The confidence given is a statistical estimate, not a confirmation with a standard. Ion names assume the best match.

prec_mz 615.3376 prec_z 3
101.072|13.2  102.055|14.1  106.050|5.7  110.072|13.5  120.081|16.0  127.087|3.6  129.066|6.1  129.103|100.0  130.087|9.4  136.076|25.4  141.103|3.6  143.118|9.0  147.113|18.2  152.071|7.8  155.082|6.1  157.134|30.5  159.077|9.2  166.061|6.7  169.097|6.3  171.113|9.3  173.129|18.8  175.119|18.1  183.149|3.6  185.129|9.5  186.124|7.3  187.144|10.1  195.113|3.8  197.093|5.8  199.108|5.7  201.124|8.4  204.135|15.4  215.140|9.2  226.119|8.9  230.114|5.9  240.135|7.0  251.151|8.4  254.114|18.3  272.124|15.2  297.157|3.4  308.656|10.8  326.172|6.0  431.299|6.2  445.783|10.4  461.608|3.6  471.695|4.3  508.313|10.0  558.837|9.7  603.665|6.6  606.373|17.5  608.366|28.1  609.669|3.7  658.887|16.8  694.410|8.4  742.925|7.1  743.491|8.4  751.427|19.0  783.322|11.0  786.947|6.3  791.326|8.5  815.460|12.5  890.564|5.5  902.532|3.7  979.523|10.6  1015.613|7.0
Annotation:
mz,ion
147.113,y1
743.491,y6
890.564,y7
445.783,y7++
608.366,y10++
658.887,y11++
694.410,y12++
751.427,y13++
786.947,y14++
815.460,y15++
272.124,b3
129.103,y1-H2O
130.087,y1-NH3
197.093,b2-H2O
254.114,b3-H2O
609.669,precursor-NH3+++
230.114,int(TGA)
326.172,int(PLD)
120.081,imm. F
Potential peptides:
- [+42.0106]-ATGANATPLDFPSKKRK (confidence 0.99)
Molecular formula: C81H134N24O25
Calculated monoisotopic mass: 1842.9952 Da
Mass error: -2.3 ppm
Protein match: Splicing factor 1 (SF1, Q15637)
Protein positions: 2-18
Order not fixed by the main ion series: A1-T2, P8-D10, P12-R16

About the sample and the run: The sample was obtained from Homo sapiens. Sample conditions: strain: K562; material: cytoplasmic fraction; extract: total protein; method: nanoLC-MS/MS Q Exactive Plus, data-dependent. The proteins underwent trypsin digestion. For these spectra the fragmentation method was HCD.